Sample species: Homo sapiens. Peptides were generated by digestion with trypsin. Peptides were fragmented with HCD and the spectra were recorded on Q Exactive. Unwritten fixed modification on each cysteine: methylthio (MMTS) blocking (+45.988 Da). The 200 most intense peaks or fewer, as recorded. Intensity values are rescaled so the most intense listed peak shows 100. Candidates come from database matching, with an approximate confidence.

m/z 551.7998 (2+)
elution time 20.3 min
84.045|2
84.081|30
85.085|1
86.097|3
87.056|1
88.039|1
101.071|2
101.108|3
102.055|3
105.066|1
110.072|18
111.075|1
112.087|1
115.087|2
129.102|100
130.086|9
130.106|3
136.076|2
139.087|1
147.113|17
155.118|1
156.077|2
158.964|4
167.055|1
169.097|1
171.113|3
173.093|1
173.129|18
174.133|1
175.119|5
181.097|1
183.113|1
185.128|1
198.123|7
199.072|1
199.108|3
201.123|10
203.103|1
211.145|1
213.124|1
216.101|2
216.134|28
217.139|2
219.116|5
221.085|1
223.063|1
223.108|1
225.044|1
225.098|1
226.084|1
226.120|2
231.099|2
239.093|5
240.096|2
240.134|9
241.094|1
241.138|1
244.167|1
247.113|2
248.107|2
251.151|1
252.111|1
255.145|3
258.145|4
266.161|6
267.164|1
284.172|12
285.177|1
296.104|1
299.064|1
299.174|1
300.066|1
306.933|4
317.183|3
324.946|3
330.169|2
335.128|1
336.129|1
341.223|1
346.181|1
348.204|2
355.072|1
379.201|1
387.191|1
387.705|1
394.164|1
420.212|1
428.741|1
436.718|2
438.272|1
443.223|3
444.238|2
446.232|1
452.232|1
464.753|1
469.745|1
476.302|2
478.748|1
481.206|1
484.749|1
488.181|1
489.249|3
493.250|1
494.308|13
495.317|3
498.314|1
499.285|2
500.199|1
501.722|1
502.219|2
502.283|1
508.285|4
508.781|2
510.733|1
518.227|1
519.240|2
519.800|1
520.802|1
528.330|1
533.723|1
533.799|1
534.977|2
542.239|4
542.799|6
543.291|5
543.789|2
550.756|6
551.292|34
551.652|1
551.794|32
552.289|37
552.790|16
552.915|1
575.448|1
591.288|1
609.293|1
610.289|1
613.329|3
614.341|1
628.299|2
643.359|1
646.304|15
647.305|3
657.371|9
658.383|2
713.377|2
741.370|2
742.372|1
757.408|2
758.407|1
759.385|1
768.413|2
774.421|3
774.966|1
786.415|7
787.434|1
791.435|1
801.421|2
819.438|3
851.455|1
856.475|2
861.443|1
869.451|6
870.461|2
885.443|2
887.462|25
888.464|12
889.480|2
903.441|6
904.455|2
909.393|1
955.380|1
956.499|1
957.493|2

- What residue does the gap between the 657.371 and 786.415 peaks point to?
  Gap of 129.044 observed, consistent with residue mass 129.043 for glutamate (E).

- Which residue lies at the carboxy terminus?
  Lysine, i.e. K.

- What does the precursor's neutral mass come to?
  The value is 1101.585 Da, the product of (m/z − 1.00728) and 2.

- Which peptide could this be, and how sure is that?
  SKTEYPLHK
Confidence in the match: almost certain

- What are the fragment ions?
    84.045 immonium E-H2O
  84.081 immonium K-NH3
  85.085 immonium K-NH3 iso1
  86.097 immonium L/I
  101.108 immonium K
  102.055 immonium E
  110.072 immonium H
  111.075 immonium H iso1
  129.102 y1-H2O
  130.086 y1-NH3
  130.106 y1-H2O iso1
  136.076 immonium Y
  147.113 y1
  198.123 b2-H2O
  199.108 b2-NH3
  216.134 b2
  217.139 b2 iso1
  266.161 y2-H2O
  267.164 y2-H2O iso1
  284.172 y2
  285.177 y2 iso1
  299.174 b3-H2O
  317.183 b3
  348.204 internal PLH
  394.164 internal TEY
  444.238 y7++
  469.745 b8-H2O++
  476.302 y4-H2O
  478.748 b8++
  494.308 y4
  508.285 y8++
  542.799 precursor-H2O++
  543.291 precursor-NH3++
  543.789 precursor-NH3++ iso1
  551.794 precursor++
  609.293 b5
  657.371 y5
  768.413 y6-H2O
  786.415 y6
  801.421 b7-H2O
  869.451 y7-H2O
  870.461 y7-H2O iso1
  887.462 y7
  888.464 y7 iso1
Another precursor seems to contribute: SLEKPEGSEK/2 at m/z 552.28, with b2 201.123, b3 330.169, y4 420.212, y6 646.304, y8 903.441